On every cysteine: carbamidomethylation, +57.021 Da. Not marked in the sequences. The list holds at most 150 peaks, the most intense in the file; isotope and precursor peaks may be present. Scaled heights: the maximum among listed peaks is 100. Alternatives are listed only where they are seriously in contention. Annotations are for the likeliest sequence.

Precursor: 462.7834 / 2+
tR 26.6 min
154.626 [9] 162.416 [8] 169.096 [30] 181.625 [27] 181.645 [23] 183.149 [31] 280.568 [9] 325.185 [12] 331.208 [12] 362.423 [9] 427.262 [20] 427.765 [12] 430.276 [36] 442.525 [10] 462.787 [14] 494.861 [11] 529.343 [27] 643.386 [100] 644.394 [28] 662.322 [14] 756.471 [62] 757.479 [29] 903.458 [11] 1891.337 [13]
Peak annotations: 169.10 [b2], 325.19 [internal-PIN], 331.21 [y3], 427.26 [y8^2], 427.77 [y8^2 13C], 430.28 [y4], 529.34 [y5], 643.39 [y6], 644.39 [y6 13C], 756.47 [y7], 757.48 [y7 13C]
Rank 1: APINVVVGR
Confidence in the match: 99%
Mods: none; Molecular formula: C41H73N13O11; Calculated monoisotopic mass: 923.5553 Da; Error: -3.2 ppm; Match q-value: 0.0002; Organism: Saccharomyces cerevisiae; Residues the ladder does not order: V7-R9

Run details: Sampled organism(s): Saccharomyces cerevisiae. Recorded for this sample: strain: BY4741; material: isolated vacuoles; genotype: vps35 deletion; time: stationary phase. The protease here was trypsin. Fragmentation by HCD; spectra measured on Orbitrap Eclipse.